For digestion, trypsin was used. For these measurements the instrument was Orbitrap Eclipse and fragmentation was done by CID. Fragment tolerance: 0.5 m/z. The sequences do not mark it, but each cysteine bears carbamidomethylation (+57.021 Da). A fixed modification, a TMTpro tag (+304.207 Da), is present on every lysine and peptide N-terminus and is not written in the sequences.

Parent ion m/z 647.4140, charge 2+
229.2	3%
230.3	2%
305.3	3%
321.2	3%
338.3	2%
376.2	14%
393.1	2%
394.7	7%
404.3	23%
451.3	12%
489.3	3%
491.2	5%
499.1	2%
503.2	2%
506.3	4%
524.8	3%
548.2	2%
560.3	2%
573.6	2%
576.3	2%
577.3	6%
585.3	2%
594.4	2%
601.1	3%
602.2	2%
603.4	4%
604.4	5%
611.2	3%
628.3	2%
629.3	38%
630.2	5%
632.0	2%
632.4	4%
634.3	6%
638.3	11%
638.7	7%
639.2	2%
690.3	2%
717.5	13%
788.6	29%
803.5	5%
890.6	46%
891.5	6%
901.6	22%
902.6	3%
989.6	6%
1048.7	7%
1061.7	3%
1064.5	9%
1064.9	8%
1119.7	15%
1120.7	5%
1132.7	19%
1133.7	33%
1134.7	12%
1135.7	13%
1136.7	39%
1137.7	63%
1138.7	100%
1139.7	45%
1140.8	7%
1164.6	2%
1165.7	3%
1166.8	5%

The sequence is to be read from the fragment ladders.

A neutral mass of 1292.813 Da follows from the precursor at m/z 647.4140 with charge 2+.

Starting from water plus a proton (19.018), the y series reads from the C-terminus:
y 506.3: +487.3 = a gap, left open
y 577.3: +71.0 = A
y 803.5: +226.2 = possibly E + P, or L/I + L/I (order not shown)
y 890.6: +87.1 = S
What remains between the final y ion and the whole peptide (MH+)? 403.2 = V with the terminal +304.21

b series read N-terminus first; origin at a proton (1.007):
b1 404.3: +403.3 = V with the terminal +304.21
b2 491.2: +86.9 = S
b3 604.4: +113.2 = L/I
b4 717.5: +113.1 = L/I
b5 788.6: +71.1 = A
b6 901.6: +113.0 = L/I
b7 1048.7: +147.1 = F
b8 1119.7: +71.0 = A
Last b -> MH+ - H2O (whole peptide): 156.1 = R

Spectrum assigned to VSLLALFAR (calc. 1292.814 Da). Caveat: nothing in these steps tells L from I.

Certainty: secure, 99%
Labelled peaks:
- 890.6: y8
- 788.6: b5
- 404.3: b1
- 901.6: b6
- 1119.7: b8
- 376.2: y3-NH3 or a1
- 717.5: b4
- 638.3: parent-H2O++
- 1048.7: b7
- 891.5: y8 13C
- 577.3: y5
- 604.4: b3
- 491.2: b2
- 1120.7: b8 13C
- 803.5: y7
- 506.3: y4
- 902.6: b6 13C
- 489.3: y4-NH3
- 229.2: y2-NH3
- 576.3: a3
- 560.3: y5-NH3